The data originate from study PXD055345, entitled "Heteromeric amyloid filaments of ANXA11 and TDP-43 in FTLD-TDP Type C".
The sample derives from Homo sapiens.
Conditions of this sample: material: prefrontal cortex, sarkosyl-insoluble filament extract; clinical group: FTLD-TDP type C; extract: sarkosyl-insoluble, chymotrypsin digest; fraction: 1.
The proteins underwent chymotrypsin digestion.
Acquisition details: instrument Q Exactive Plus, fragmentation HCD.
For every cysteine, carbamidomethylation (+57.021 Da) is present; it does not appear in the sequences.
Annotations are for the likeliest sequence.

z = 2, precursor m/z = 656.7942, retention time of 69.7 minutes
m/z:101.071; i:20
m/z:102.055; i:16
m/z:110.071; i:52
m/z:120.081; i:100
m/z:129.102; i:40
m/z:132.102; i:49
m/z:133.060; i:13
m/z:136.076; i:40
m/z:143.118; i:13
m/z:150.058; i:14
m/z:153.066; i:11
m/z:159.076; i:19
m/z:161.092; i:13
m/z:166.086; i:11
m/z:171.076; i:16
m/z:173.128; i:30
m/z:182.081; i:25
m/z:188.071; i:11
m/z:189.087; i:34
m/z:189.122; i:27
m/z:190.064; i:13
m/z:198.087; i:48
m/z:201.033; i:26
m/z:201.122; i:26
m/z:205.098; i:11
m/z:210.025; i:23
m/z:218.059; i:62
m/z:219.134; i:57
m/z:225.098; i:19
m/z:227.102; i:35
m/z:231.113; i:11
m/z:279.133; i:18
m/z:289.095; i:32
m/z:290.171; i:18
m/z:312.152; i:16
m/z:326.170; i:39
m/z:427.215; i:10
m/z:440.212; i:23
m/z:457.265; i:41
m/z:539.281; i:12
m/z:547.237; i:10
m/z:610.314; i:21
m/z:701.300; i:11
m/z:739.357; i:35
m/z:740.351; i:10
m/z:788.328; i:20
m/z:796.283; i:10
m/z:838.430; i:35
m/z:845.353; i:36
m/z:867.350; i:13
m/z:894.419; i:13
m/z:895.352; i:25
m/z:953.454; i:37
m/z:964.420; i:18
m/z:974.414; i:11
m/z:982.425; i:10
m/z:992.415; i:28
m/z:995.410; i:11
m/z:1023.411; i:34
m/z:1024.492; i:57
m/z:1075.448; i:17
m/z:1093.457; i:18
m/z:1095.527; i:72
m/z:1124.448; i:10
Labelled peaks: 101.071 immonium Q; 132.102 y1; 189.122 y2; 190.064 a2; 218.059 b2; 289.095 b3; 290.171 y3; 739.357 y7; 796.283 b8; 838.430 y8; 895.352 b9; 953.454 y9; 1023.411 b10; 1024.492 y10; 1095.527 y11; 1124.448 b11
What it could be:
  GCAADVEAVQTGL plus a sodium ion in place of a proton (+21.982 Da), site not determined | 90%
Measured neutral mass: 1311.574 Da